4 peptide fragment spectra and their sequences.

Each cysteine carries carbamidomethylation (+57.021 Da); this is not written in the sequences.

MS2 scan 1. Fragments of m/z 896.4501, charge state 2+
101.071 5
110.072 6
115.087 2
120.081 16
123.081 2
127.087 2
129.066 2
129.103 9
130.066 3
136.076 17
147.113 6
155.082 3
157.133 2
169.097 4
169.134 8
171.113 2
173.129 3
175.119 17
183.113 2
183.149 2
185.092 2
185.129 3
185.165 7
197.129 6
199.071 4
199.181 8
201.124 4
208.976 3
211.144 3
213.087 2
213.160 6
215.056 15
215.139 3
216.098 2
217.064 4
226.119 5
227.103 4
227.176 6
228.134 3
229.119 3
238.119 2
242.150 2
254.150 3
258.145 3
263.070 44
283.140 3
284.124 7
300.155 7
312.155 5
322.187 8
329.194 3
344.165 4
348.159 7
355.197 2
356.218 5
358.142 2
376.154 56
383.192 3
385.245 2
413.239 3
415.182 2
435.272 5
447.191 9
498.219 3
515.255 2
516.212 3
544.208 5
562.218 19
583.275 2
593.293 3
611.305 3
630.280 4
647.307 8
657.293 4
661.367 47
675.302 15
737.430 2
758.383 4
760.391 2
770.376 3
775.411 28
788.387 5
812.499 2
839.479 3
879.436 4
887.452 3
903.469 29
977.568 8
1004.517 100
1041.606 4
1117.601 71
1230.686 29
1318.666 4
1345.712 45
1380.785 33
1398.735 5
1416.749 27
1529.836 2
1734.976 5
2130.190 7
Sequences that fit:
- M[+15.9949]DLADLLTQNPELFR - firm
Formula: C78H126N20O26S
Calculated monoisotopic mass: 1790.8873 Da
Share of listed intensity explained: 73%
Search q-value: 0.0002
Organism: Homo sapiens
Assignments: 1004.517 = y8, 1117.601 = y9, 376.154 = b3, 661.367 = y5, 1345.712 = y11, 263.070 = b2, 1230.686 = y10, 903.469 = y7, 775.411 = y6, 1416.749 = y12, 562.218 = b5, 175.119 = y1, 120.081 = imm(F), 675.302 = b6, 447.191 = b4, 647.307 = a6, 199.181 = int(LL-CO), 322.187 = y2, 300.155 = int(DLA), 348.159 = a3, 197.129 = int(LT-H2O), 227.176 = int(LL), 435.272 = y3, 544.208 = b5-H2O, 788.387 = b7, 312.155 = b3-CH4SO, 1398.735 = y12-H2O, 101.071 = imm(Q), 657.293 = b6-H2O, 758.383 = y6-NH3, 227.103 = int(PE), 201.124 = int(DL-CO), 199.071 = b2-CH4SO, 383.192 = b4-CH4SO, 229.119 = int(DL), 185.129 = int(LA), 215.139 = int(LT), 770.376 = b7-H2O, 611.305 = b6-CH4SO, 413.239 = int(LADL), 498.219 = b5-CH4SO, 887.452 = precursor-H2O^2, 157.133 = int(LA-CO), 358.142 = b3-H2O, 760.391 = a7, 415.182 = int(DLAD), 1529.836 = y13

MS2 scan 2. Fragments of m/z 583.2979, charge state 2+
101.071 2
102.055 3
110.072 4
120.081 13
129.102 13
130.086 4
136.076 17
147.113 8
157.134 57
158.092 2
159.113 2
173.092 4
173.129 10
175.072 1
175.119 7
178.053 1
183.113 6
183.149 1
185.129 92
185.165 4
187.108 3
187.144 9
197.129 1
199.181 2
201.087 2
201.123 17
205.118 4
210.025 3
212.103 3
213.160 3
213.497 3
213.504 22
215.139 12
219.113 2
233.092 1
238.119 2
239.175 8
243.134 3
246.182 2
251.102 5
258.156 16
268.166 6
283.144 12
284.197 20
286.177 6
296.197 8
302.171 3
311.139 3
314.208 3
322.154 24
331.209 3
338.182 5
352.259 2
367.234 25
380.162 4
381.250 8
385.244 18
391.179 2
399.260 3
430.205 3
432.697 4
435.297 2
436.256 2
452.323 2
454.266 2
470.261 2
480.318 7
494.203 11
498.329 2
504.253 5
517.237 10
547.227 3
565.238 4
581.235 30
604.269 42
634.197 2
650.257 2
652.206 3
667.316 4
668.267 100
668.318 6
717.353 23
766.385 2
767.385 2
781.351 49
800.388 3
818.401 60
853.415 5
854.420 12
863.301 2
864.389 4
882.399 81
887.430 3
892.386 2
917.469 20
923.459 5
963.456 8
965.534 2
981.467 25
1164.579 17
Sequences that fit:
- ALVTLSSGDM[+15.9949]R - firm
Formula: C47H84N14O18S
Calculated monoisotopic mass: 1164.5809 Da
Share of listed intensity explained: 75%
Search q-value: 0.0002
Organism: Homo sapiens
Assignments: 668.267 = y6, 185.129 = b2, 882.399 = y8, 818.401 = y8-CH4SO, 157.134 = a2, 781.351 = y7, 604.269 = y6-CH4SO, 581.235 = y5, 981.467 = y9, 367.234 = b4-H2O, 322.154 = y2, 717.353 = y7-CH4SO, 284.197 = b3, 917.469 = y9-CH4SO, 385.244 = b4, 201.123 = int(VT), 258.156 = y2-CH4SO, 215.139 = int(TL), 494.203 = y4, 517.237 = y5-CH4SO, 173.129 = int(VT-CO), 187.144 = int(TL-CO), 963.456 = y9-H2O, 296.197 = int(LVT-H2O), 175.119 = y1, 480.318 = b5-H2O, 183.113 = int(VT-H2O), 864.389 = y8-H2O, 185.165 = int(LV-CO), 432.697 = y8-H2O^2, 430.205 = y4-CH4SO, 213.160 = int(LV), 302.171 = int(TLS), 314.208 = int(LVT), 650.257 = y6-H2O, 391.179 = y7^2, 158.092 = y1-NH3, 498.329 = b5, 197.129 = int(TL-H2O), 175.072 = int(SS)

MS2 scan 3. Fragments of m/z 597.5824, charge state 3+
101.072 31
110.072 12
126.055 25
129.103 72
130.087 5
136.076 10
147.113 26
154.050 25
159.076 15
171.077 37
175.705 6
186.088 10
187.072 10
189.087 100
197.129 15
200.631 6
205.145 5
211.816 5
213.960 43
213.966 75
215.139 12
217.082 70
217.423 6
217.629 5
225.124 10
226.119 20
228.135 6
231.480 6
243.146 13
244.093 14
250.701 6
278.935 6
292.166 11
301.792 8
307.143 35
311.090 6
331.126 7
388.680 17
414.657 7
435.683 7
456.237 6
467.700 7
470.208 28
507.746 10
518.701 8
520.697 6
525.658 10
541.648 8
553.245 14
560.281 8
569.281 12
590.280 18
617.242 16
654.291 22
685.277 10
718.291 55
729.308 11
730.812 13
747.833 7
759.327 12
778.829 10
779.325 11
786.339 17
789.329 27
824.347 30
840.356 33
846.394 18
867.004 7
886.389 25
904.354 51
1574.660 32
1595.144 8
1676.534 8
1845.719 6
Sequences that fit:
- SENKNEGQDATM[+15.9949]YCK - firm
Formula: C70H111N21O30S2
Calculated monoisotopic mass: 1789.7247 Da
Share of listed intensity explained: 51%
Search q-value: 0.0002
Organism: Homo sapiens
Assignments: 189.087 = a2, 129.103 = y1-H2O, 217.082 = b2, 718.291 = y5, 904.354 = y7, 307.143 = y2, 840.356 = y7-CH4SO, 1574.660 = y13, 101.072 = imm(Q), 470.208 = y3, 789.329 = y6, 147.113 = y1, 654.291 = y5-CH4SO, 617.242 = y4, 553.245 = y4-CH4SO, 730.812 = y12^2, 759.327 = b7, 779.325 = y13-NH3^2, 685.277 = b6-NH3, 778.829 = y13-H2O^2, 136.076 = imm(Y), 331.126 = b3, 435.683 = b8-NH3^2, 130.087 = y1-NH3

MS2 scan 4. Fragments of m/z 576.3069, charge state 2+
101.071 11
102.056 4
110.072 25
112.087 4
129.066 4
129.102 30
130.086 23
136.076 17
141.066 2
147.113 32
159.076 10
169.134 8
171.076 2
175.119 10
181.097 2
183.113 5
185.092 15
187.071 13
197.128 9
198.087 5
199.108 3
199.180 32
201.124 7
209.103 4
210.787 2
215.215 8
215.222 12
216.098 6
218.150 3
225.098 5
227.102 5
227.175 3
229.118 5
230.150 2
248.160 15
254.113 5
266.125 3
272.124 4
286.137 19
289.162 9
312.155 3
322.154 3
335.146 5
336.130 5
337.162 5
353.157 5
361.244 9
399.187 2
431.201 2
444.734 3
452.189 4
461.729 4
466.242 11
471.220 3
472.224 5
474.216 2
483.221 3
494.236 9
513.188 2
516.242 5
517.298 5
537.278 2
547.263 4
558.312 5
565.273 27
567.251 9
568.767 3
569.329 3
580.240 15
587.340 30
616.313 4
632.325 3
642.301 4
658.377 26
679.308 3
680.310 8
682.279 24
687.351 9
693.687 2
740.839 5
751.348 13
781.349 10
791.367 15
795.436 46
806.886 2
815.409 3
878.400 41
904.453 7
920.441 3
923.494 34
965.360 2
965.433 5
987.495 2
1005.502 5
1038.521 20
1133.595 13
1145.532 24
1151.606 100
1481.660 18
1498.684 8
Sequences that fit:
- LDGAHAPELTK - firm
Formula: C50H82N14O17
Calculated monoisotopic mass: 1150.5982 Da
Share of listed intensity explained: 50%
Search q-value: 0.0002
Organism: Homo sapiens
Assignments: 1151.606 = precursor, 795.436 = y7, 923.494 = y9, 147.113 = y1, 129.102 = y1-H2O, 587.340 = y5, 565.273 = b6, 658.377 = y6, 110.072 = imm(H), 130.086 = y1-NH3, 1038.521 = y10, 286.137 = b3, 791.367 = b8, 248.160 = y2, 466.242 = a5, 361.244 = y3, 494.236 = b5, 201.124 = a2, 904.453 = b9, 229.118 = b2, 1005.502 = b10, 337.162 = int(GAHA), 547.263 = b6-H2O, 102.056 = imm(E), 266.125 = int(GAH), 569.329 = y5-H2O, 230.150 = y2-H2O, 537.278 = a6, 987.495 = b10-H2O

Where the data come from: This sample is of Homo sapiens origin. The proteins underwent trypsin digestion. The data come from Q Exactive HF. The software merged each recognised isotope cluster into one peak at charge 1.